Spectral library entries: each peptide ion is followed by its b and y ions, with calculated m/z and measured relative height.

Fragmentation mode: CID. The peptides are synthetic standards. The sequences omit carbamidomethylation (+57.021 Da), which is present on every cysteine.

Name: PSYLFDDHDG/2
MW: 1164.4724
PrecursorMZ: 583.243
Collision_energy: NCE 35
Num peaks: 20
185.092 8 b2
328.125 10 y3
348.155 32 b3
353.127 4 y6^2
409.669 2 y7^2
443.152 34 y4
461.239 31 b4
488.214 18 b8^2
491.201 6 y8^2
534.717 13 y9^2
545.727 57 b9^2
558.179 35 y5
608.308 10 b5
705.247 100 y6
723.335 29 b6
818.332 52 y7
838.362 10 b7
975.421 4 b8
981.395 59 y8
1068.427 27 y9

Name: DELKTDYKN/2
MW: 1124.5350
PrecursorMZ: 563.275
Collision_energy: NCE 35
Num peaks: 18
245.077 23 b2
261.156 4 y2
358.161 8 b3
384.698 3 y6^2
424.219 64 y3
433.201 8 b7^2
441.240 45 y7^2
486.256 3 b4
497.248 24 b8^2
505.761 13 y8^2
539.246 10 y4
587.304 5 b5
640.294 19 y5
702.330 100 b6
768.389 15 y6
865.394 32 b7
881.473 9 y7
993.489 26 b8

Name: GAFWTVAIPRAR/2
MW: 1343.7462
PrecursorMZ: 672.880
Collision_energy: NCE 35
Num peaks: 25
246.156 6 y2
276.134 16 b3
342.219 15 y6^2
391.753 6 y7^2
402.257 3 y3
442.277 18 y8^2
462.214 17 b4
499.310 100 y4
535.317 54 y9^2
563.261 22 b5
585.825 5 b11^2
608.851 38 y10^2
612.394 47 y5
644.370 55 y11^2
662.330 12 b6
683.431 47 y6
733.367 16 b7
782.500 45 y7
846.451 12 b8
883.547 52 y8
943.504 3 b9
1069.626 9 y9
1099.605 12 b10
1170.642 27 b11
1216.695 9 y10

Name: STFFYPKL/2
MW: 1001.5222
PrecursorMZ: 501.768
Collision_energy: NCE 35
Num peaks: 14
189.087 28 b2
260.197 7 y2
336.155 10 b3
357.250 40 y3
407.729 80 y6^2
436.221 5 b7^2
458.252 6 y7^2
483.224 29 b4
520.313 44 y4
646.287 16 b5
667.381 68 y5
743.340 5 b6
814.450 100 y6
871.435 6 b7

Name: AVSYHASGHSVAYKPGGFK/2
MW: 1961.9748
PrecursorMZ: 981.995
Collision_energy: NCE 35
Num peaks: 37
351.203 2 y3
408.224 5 y4
505.277 95 y5
558.267 14 b5
584.281 4 b12^2
629.304 22 b6
633.372 32 y6
665.812 1 b13^2
667.846 3 y13^2
703.365 5 y14^2
716.336 11 b7
729.860 2 b14^2
771.894 37 y15^2
773.358 14 b8
778.386 5 b15^2
796.435 20 y7
835.408 5 b17^2
853.426 22 y16^2
867.472 38 y8
896.942 43 y17^2
908.942 34 b18^2
910.417 33 b9
946.476 4 y18^2
966.541 14 y9
997.449 11 b10
1053.573 32 y10
1096.517 26 b11
1167.554 33 b12
1190.632 19 y11
1247.653 25 y12
1330.617 56 b13
1334.685 53 y13
1405.722 38 y14
1458.712 100 b14
1542.781 8 y15
1612.787 2 b16
1669.808 1 b17